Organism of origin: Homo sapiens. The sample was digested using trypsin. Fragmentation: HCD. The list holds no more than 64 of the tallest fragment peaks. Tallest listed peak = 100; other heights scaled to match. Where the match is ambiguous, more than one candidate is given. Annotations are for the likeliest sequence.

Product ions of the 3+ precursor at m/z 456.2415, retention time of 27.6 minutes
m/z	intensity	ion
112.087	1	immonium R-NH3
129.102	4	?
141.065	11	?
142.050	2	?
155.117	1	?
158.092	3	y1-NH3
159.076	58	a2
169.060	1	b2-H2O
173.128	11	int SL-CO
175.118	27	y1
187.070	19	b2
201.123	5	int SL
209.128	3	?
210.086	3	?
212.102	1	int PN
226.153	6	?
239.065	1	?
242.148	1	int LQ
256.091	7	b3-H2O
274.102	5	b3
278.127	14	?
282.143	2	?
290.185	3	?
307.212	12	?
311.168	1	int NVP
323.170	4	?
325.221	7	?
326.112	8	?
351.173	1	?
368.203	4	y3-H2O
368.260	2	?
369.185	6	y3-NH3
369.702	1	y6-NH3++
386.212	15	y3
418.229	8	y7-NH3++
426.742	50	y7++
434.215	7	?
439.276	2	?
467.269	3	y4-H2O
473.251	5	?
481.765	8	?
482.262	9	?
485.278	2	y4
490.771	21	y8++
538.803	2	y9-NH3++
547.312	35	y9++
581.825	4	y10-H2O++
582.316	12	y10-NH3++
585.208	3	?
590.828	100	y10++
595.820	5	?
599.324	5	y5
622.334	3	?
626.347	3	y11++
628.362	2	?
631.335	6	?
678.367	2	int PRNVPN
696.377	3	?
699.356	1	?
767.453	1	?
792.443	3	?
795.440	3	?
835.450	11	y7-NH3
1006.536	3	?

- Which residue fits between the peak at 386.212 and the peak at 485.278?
  gap=99.066; residue=valine (V); residue mass=99.068

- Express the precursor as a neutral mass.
  Multiplying (m/z − 1.00728) by 3 gives a neutral mass of 1365.703 Da.

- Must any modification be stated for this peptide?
  Nope.

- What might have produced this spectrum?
  DASLQPRNVPNR
How sure: confident, 99%
Runners-up: none found

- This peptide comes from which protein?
  E3 ubiquitin-protein ligase RNF114 (RNF114, Q9Y508), residues 127 to 138.

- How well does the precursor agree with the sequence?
  Error in ppm: -6.3 (calculated m/z 456.2444).

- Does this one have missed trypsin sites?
  1, C-terminal to R7.